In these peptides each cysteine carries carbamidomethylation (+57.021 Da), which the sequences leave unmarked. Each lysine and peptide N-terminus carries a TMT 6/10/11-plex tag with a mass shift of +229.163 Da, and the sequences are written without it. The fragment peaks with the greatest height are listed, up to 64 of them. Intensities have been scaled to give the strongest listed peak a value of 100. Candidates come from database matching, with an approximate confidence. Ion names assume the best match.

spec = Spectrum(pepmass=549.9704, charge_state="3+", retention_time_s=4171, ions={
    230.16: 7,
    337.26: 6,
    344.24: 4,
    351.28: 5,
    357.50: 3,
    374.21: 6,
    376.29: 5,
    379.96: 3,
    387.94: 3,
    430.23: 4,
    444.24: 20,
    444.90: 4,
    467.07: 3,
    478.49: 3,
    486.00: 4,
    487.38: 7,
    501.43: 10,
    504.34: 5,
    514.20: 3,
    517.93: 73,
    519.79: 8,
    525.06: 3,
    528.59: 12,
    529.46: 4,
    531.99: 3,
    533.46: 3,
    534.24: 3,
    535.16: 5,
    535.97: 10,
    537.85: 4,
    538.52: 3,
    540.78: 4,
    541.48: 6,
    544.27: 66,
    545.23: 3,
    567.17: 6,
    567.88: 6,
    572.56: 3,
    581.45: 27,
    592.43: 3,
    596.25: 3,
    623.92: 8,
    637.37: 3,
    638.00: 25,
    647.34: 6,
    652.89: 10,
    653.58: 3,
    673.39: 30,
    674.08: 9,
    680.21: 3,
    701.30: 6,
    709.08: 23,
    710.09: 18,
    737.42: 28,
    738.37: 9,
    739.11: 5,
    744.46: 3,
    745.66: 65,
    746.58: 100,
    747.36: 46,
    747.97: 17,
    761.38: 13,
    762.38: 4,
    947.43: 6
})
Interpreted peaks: 374.21 [y4] | 487.38 [y5 +I] | 647.34 [y6 +C] | 761.38 [y7 +N] | 947.43 [y9 +GE] | 652.89 [y10 2+ +K] | 344.24 [b1 +N] | 444.24 [b4 2+ +KGE] | 501.43 [b5 2+ +N] | 581.45 [b6 2+ +C] | 638.00 [b7 2+ +I] | 709.08 [b9 2+ +AA] | 737.42 [b10 2+ +G] | 673.39 [b8 2+ or a2] | 544.27 [prec-H2O 3+] | 762.38 [y7 isotope]
Best hit: NKGENCIAAGR
Match probability: 0.99
Formula: C62[13C]8H120N20[15N]2O21S | Calculated mass: 1646.8928 Da | Mass error: -2.1 ppm | Matched intensity: 36% | Bonds covered: 8 of 10 | Neutral mass: 1646.889 Da | Residues whose order the peaks leave open: G3-E4

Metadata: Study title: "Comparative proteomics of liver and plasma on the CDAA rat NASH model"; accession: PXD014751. Species sampled: Rattus norvegicus. Liver homogenised, or plasma depleted of six abundant proteins; SDS denaturation, TCEP/iodoacetamide, acetone precipitation, trypsin/LysC digest, TMT labelling, high-pH reversed-phase fractionation into 8 fractions; nanoLC C18 75 cm, Orbitrap Fusion Lumos SPS-MS3. Recorded for this sample: strain: Han Wistar (RjHan:WI); time: 12 weeks on diet; diet: CDAA and CSAA animals mixed in one TMT plex. Enzyme: trypsin. Fragmentation was carried out by CID, with Orbitrap Fusion Lumos as the instrument. Fragment tolerance: 0.5 m/z.